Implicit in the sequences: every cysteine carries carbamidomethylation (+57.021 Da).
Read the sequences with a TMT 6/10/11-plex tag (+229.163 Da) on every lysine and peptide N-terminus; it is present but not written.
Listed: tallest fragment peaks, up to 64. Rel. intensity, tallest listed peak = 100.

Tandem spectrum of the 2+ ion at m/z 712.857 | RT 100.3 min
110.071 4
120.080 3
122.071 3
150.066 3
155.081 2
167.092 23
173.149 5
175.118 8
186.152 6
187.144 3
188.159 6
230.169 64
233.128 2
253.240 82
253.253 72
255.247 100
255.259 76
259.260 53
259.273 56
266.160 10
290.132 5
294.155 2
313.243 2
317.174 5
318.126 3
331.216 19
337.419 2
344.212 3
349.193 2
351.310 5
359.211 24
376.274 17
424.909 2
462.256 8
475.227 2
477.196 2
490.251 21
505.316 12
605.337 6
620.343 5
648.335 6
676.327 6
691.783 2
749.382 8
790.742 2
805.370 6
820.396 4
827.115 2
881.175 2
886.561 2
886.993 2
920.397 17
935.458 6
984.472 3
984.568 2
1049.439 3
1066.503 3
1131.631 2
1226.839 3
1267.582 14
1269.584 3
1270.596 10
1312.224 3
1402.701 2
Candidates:
- EMWEDEK	99%
PTMs: only the fixed ones
Monoisotopic mass: 1423.7059 Da
Explained intensity: 27%
Backbone bonds with an ion: 6 of 6
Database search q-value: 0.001
Protein: 5-demethoxyubiquinone hydroxylase, mitochondrial (MGAL_10B078299, A0A8B6D3K2)
Protein positions: 63-69
Species: Mytilus galloprovincialis
Order not shown by the fragments: none
Peaks accounted for: {"y1": 376.274, "y2": 505.316, "y3": 620.343, "y4": 749.382, "y5": 935.458, "y6": 1066.503, "b1": 359.211, "b2": 490.251, "b3": 676.327, "b4": 805.370, "b5": 920.397, "b6": 1049.439, "a1": 331.216, "a2": 462.256, "a3": 648.335, "intact tag": 230.169}

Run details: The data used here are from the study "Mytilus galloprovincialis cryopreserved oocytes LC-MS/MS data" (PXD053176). The biological material was derived from Mytilus galloprovincialis. Sample details: material: oocytes; multiplexed conditions: seawater control, DMSO 1.5 M, ethylene glycol 1.5 M, each cryoprotectant with flash freezing or monitored slow freezing; fraction: 1. Proteins were subjected to digestion with trypsin. These spectra were measured on LTQ Orbitrap Elite.